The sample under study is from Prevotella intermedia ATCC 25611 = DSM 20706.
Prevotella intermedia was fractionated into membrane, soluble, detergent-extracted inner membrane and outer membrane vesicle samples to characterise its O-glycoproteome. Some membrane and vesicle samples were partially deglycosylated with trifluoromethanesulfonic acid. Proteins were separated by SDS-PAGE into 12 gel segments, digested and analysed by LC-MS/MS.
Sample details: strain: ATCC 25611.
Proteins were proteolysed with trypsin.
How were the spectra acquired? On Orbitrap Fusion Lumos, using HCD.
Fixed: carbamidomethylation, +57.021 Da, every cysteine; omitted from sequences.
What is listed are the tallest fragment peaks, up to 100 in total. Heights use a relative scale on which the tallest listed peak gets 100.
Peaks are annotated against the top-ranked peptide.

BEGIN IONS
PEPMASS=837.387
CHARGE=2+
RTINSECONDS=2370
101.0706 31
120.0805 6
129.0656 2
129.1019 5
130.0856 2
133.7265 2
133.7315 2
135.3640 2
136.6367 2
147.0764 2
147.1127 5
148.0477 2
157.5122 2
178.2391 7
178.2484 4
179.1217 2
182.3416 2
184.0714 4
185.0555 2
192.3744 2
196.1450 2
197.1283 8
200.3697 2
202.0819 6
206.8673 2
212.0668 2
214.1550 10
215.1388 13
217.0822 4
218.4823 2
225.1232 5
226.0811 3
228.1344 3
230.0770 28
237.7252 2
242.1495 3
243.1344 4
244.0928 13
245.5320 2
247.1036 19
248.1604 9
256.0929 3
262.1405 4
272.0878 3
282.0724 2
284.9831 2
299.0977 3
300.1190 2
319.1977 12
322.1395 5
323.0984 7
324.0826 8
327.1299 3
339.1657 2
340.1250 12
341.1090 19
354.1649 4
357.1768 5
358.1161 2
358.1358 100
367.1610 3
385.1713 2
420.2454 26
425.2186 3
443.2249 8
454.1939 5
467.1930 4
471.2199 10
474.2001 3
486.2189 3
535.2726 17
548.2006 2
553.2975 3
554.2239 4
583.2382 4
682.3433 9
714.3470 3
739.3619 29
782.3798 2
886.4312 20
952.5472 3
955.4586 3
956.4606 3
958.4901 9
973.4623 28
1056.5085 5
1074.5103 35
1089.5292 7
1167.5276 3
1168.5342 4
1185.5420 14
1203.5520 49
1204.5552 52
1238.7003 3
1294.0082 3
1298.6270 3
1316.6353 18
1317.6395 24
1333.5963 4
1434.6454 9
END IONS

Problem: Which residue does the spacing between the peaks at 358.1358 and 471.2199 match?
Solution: The match is leucine or isoleucine (L/I): gap 113.0841, residue mass 113.0841.

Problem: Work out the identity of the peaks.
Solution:
immonium Q	101.0706
immonium F	120.0805
y1-H2O	129.1019
y1-NH3	130.0856
y1	147.1127
a2	202.0819
b2-H2O	212.0668
int QI-CO	214.1550
int IE-CO	215.1388
int DT	217.0822
int IE-H2O	225.1232
b2	230.0770
int QI	242.1495
int IE	243.1344
int DQ	244.0928
y2	248.1604
y3	319.1977
b3-H2O	340.1250
b3-NH3	341.1090
int DQI	357.1768
b3	358.1358
y4	420.2454
a4	443.2249
b4-NH3	454.1939
int FGFD	467.1930
b4	471.2199
int DQIE	486.2189
y5	535.2726
b5-NH3	583.2382
y6	682.3433
y7	739.3619
y8	886.4312
y9-H2O	955.4586
y9-H2O isotope	956.4606
y9	973.4623
y10-H2O	1056.5085
y10	1074.5103
y11-H2O	1185.5420
y11	1203.5520
y11 isotope	1204.5552
y12-H2O	1298.6270
y12	1316.6353
y12 isotope	1317.6395

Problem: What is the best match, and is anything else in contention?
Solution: NDQIETSFGFDTATK
Match confidence: 0.99

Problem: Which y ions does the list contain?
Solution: y1, y2, y3, y4, y5, y6, y7, y8, y9, y10, y11 and y12.

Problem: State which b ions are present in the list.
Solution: b2, b3 and b4.

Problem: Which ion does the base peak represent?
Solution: The m/z 358.1358 peak is b3, meaning the first 3 residues (NDQ), charge 1+.